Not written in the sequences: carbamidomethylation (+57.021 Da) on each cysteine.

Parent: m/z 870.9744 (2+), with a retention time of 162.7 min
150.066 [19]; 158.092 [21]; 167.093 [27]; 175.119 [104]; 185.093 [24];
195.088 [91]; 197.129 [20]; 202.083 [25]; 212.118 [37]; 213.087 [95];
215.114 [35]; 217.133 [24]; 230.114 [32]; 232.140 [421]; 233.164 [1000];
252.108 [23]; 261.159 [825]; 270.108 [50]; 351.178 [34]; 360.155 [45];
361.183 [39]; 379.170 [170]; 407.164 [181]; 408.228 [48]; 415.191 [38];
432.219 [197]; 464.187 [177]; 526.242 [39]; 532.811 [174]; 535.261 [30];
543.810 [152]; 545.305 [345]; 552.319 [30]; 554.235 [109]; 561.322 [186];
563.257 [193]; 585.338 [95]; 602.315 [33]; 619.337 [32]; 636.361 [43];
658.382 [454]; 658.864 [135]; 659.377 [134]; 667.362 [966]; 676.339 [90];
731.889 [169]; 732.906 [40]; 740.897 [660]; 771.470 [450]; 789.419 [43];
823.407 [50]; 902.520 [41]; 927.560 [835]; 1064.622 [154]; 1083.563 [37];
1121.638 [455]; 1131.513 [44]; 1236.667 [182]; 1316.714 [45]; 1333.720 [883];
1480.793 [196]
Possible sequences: unidentified
Observed mass: 1739.934 Da

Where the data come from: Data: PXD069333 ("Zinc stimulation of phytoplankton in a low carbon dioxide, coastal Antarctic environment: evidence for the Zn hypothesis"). The sample: organism: marine phytoplankton community (marine metagenome); material: seawater particulate biomass on GFF filter; setting: coastal Antarctic surface ocean, shipboard incubation. Protease used: trypsin. The experiment used Orbitrap Fusion as its mass spectrometer.